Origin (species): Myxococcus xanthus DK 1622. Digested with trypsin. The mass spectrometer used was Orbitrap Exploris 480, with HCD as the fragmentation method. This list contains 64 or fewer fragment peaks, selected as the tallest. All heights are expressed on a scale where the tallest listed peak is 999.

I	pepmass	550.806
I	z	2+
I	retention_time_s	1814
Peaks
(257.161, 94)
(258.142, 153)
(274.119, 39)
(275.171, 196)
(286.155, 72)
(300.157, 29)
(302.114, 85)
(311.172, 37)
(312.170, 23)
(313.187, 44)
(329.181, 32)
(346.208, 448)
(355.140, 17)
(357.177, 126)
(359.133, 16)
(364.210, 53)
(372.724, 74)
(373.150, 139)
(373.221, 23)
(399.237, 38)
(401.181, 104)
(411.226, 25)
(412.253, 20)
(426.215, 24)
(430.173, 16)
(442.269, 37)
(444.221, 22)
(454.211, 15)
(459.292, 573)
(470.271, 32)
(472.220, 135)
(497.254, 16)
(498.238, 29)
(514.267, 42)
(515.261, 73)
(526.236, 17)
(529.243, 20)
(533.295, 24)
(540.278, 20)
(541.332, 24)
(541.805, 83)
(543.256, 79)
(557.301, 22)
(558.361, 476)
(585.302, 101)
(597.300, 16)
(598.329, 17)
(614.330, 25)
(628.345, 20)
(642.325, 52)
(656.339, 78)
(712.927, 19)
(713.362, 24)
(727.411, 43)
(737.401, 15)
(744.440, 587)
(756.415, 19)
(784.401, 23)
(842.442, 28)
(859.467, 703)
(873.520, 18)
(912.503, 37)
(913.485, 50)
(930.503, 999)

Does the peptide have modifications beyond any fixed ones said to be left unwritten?
No, none to report.

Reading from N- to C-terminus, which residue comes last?
The residue is lysine (K).

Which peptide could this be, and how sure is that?
GLADWVLAQK
Estimated confidence: 90%

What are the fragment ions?
- 930.503: y8
- 859.467: y7
- 744.440: y6
- 459.292: y4
- 558.361: y5
- 346.208: y3
- 275.171: y2
- 258.142: y2-NH3
- 373.150: ADW internal
- 472.220: ADWV internal
- 357.177: b4
- 401.181: DWV internal
- 257.161: y2-H2O
- 302.114: DW internal
- 541.805: prec-H2O++
- 543.256: b5
- 372.724: y6++
- 515.261: a5
- 286.155: WV internal
- 364.210: y6-NH3++
- 642.325: b6
- 913.485: y8-NH3
- 313.187: LAQ internal
- 727.411: y6-NH3
- 514.267: DWVL internal
- 274.119: DW-CO internal
- 399.237: WVL internal
- 442.269: y4-NH3
- 329.181: y3-NH3
- 300.157: LAD internal
- 842.442: y7-NH3
- 614.330: a6
- 541.332: y5-NH3
- 412.253: VLAQ internal
- 737.401: b7-H2O

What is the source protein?
Pyruvate carboxylase (pyc, Q1D5L2), residues 528 to 537.

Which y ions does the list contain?
y2, y3, y4, y5, y6, y7 and y8.

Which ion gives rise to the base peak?
That's y8 at m/z 930.503, in other words the last 8 residues (ADWVLAQK), charge 1+.